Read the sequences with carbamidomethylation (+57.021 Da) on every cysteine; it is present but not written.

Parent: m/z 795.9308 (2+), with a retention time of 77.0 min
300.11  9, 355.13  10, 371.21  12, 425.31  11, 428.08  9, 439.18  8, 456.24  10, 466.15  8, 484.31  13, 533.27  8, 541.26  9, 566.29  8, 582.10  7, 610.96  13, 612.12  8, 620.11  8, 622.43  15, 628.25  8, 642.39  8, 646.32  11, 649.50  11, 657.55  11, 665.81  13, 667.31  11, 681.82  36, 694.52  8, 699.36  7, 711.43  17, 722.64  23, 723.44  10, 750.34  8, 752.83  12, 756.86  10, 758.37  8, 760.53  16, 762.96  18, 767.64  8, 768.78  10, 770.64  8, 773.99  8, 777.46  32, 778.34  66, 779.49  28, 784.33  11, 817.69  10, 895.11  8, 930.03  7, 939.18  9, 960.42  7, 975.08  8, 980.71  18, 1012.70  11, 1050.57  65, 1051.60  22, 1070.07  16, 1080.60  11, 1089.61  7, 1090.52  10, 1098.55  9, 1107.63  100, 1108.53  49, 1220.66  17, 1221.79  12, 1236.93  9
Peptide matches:
1. VEAALGPELVQEAHK	99%
PTMs: none; Theoretical neutral mass: 1589.8413 Da; Precursor mass error: +3.6 ppm; Intensity explained: 43%; Stretches of unproven order: V1-E2, P7-L9, V10-E12, A13-K15
Assignments:
300.11  9 "b3", 355.13  10 "y3", 371.21  12 "b4", 425.31  11 "?", 428.08  9 "?", 439.18  8 "?", 456.24  10 "a5", 466.15  8 "?", 484.31  13 "y4 or b5", 533.27  8 "?", 541.26  9 "b6", 566.29  8 "?", 582.10  7 "?", 610.96  13 "y11++", 612.12  8 "?", 620.11  8 "?", 622.43  15 "?", 628.25  8 "?", 642.39  8 "?", 646.32  11 "y12++", 649.50  11 "?", 657.55  11 "?", 665.81  13 "?", 667.31  11 "?", 681.82  36 "y13++", 694.52  8 "y6-NH3", 699.36  7 "?", 711.43  17 "y6", 722.64  23 "?", 723.44  10 "?", 750.34  8 "?", 752.83  12 "?", 756.86  10 "?", 758.37  8 "?", 760.53  16 "?", 762.96  18 "?", 767.64  8 "?", 768.78  10 "?", 770.64  8 "?", 773.99  8 "?", 777.46  32 "?", 778.34  66 "?", 779.49  28 "?", 784.33  11 "?", 817.69  10 "?", 895.11  8 "?", 930.03  7 "?", 939.18  9 "?", 960.42  7 "?", 975.08  8 "?", 980.71  18 "?", 1012.70  11 "?", 1050.57  65 "y9", 1051.60  22 "y9 M+1", 1070.07  16 "?", 1080.60  11 "?", 1089.61  7 "?", 1090.52  10 "b11-NH3 or y10-NH3", 1098.55  9 "?", 1107.63  100 "y10", 1108.53  49 "y10 M+1", 1220.66  17 "y11", 1221.79  12 "y11 M+1", 1236.93  9 "?"

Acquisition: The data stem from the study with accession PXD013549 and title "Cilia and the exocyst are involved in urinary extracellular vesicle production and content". Sample source (organism): Canis lupus familiaris. The study asks how the exocyst subunit Exoc5, needed for ciliogenesis, affects the number and protein content of extracellular vesicles released by kidney tubule (MDCK) cells. Vesicles from control, Exoc5 knockdown and EXOC5 overexpressing MDCK cells, each in triplicate, were analysed by shotgun proteomics. Conditions of this sample: strain: MDCK; material: extracellular vesicles from conditioned medium; medium: MEM with 5% exosome-depleted FBS; extract: ultracentrifugation pellet, tryptic digest. Protease used: trypsin. The spectra were recorded on LTQ Orbitrap Elite. Fragment m/z values are accurate only to about 0.5.